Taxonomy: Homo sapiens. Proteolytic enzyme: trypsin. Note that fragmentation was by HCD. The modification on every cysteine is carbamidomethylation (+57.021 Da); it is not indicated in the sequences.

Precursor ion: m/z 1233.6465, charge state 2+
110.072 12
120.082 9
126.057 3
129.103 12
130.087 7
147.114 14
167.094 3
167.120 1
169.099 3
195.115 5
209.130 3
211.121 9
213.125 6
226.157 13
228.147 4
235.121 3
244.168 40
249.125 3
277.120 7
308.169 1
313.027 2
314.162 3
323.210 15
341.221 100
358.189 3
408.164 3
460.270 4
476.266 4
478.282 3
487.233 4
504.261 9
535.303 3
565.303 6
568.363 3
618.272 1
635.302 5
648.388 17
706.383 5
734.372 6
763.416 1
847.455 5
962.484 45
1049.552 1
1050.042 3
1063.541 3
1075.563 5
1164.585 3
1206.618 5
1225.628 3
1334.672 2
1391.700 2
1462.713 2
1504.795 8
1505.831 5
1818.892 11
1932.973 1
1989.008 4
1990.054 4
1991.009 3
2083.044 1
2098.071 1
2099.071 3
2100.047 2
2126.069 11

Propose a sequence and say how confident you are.
ARFEMVLDLMQQLQDLGHPPK
Match probability: 99%

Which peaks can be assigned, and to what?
{"y1+ +K": 147.11, "y2+ +P": 244.17, "y3+ +P": 341.22, "y4+ +H": 478.28, "y5+ +G": 535.30, "y6+ +L": 648.39, "y7+ +D": 763.42, "y13+": 1504.80, "b2+ +AR": 228.15, "b4+ +FE": 504.26, "b5+ +M": 635.30, "b6+ +V": 734.37, "b7+ +L": 847.46, "b8+ +D": 962.48, "b9+ +L": 1075.56, "b10+ +M": 1206.62, "b11+ +Q": 1334.67, "b15+": 1818.89, "b17+ +LG": 1989.01, "b18+ +H": 2126.07, "b18++": 1063.54, "y1-H2O+": 129.10, "y1-NH3+": 130.09, "y2-H2O+": 226.16, "y3-H2O+": 323.21, "y4-H2O+": 460.27, "b2-NH3+": 211.12, "b3-NH3+": 358.19, "b4-NH3+": 487.23, "b5-NH3+": 618.27, "a4+": 476.27, "a18+": 2098.07, "int(PP-CO)": 167.12, "int(PP)": 195.12, "int(HP)": 235.12, "int(FE-CO)": 249.13, "int(FE)": 277.12, "int(FEM)": 408.16, "immonium H": 110.07, "immonium F": 120.08, "a18+ iso1": 2099.07}

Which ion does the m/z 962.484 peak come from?
The ion b8+ accounts for m/z 962.484: the first 8 residues (ARFEMVLD), charge 1+.

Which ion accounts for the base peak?
mz=341.221; ion=y3+; description=the last 3 residues (PPK), charge 1+

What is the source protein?
Peroxisomal biogenesis factor 19 (PEX19, P40855), residues 246 to 266.